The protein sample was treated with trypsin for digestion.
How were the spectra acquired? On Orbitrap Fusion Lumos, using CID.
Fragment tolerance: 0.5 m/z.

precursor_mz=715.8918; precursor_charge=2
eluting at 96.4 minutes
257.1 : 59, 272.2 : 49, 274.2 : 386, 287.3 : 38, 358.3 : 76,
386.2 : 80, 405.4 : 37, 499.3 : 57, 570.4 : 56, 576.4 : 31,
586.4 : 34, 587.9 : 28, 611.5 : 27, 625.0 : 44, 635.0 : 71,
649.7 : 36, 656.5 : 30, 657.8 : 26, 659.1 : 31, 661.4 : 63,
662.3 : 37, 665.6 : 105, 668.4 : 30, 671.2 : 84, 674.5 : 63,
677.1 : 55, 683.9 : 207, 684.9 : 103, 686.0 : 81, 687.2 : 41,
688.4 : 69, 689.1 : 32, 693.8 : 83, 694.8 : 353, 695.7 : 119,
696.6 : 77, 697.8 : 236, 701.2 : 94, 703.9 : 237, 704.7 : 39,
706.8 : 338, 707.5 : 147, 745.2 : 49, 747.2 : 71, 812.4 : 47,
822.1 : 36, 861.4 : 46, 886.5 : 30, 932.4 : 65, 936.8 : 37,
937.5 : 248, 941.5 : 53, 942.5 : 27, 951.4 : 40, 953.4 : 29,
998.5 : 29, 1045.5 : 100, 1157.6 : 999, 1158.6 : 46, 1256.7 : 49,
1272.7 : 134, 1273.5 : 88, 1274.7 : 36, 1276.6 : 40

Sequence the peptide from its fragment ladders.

The precursor appears at m/z 715.8918 with charge 2+; its neutral mass is 1429.769 Da.

Reading the y ions from the C-terminus, with water plus a proton (19.018) as the start:
y2 274.2: +255.2 = a gap (could be R + V, in either order)
y? 861.4: +587.2 = an unresolved gap
y? 932.4: +71.0 = A
y? 1045.5: +113.1 = L/I
Last y ion to whole peptide (MH+): 385.3 = a gap (could be R, or G + V, after taking off the terminal +229.16, in either order)

b series, N-terminal residue first, counted from a proton (1.007):
b1 287.3: +286.3 = G with the terminal +229.16
b2 386.2: +98.9 = V
b3 499.3: +113.1 = L/I
b4 570.4: +71.1 = A
b6 812.4: +242.0 = a gap (could be E + L/I, or N + Q, in either order)
b7 941.5: +129.1 = E
b9 1157.6: +216.1 = a gap (could be D + T, or E + S, in either order)
b10 1256.7: +99.1 = V
Gap between the last b ion and the whole peptide (MH+, less water): 156.1 = R

Partial sequence: [+229.1629]-GVLA<gap 242.0>E<gap 216.1>VR. Each L may be isoleucine.

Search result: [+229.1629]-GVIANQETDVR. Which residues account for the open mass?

Gap 242.0 -> NQ (242.102)
Gap 216.1 -> TD (216.075)
The whole peptide comes to 1429.773 Da, against 1429.769 measured.

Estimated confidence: secure, 99%
Interpreted peaks:
y2	274.2
y7	861.4
y8	932.4
y9	1045.5
b1	287.3
b2	386.2
b3	499.3
b4	570.4
b6	812.4
b7	941.5
b9	1157.6
b10	1256.7
y2-17	257.1
a2	358.3
precursor-18^2+	706.8
b7 iso1	942.5
b9 iso1	1158.6